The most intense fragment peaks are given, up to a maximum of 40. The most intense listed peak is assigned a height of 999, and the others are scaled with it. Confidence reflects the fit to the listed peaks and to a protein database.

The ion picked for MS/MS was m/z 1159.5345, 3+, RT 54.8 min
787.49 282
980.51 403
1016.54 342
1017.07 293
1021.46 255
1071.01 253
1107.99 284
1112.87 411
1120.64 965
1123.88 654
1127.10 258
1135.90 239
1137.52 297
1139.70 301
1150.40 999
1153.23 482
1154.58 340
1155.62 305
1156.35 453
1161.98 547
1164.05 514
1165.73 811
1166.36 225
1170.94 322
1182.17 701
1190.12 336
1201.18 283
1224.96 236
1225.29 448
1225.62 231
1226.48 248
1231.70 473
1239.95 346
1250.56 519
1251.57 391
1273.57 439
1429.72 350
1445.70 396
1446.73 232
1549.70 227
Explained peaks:
787.49  y7
1021.46  y9 +SF
1250.56  y11 +ND
1549.70  y14 +DAI
1016.54  y20²⁺
1166.36  y24²⁺
1445.70  b13
1170.94  b23²⁺
1251.57  y11 13C
1446.73  b13 13C
Top hit: LFWNNMKPNGGGEPGGSIADAINDSFGSFSDFK
Match confidence: 0.90
Other contenders: none
Modifications: none
Calculated mass: 3475.5779 Da
Error: +1.1 ppm
Cleavages seen: 7 of 32
Protein: Superoxide dismutase (Nmar_0394, A9A591)
Protein positions: 86-118
Taxon: Nitrosopumilus maritimus
Residues whose order the peaks leave open: L1-N9, G10-E13, P14-A19, D20-I22, S25-F26, G27-K33

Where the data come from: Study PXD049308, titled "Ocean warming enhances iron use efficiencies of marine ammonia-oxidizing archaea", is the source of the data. Derived from Nitrosopumilus maritimus SCM1. Conditions of this sample: strain: SCM1; material: whole cells; medium: trace metal clean medium with 1 mM ammonia. Proteolysis: trypsin. Spectra were acquired on Orbitrap Fusion. The fragment scans are low resolution (about ±0.5 m/z).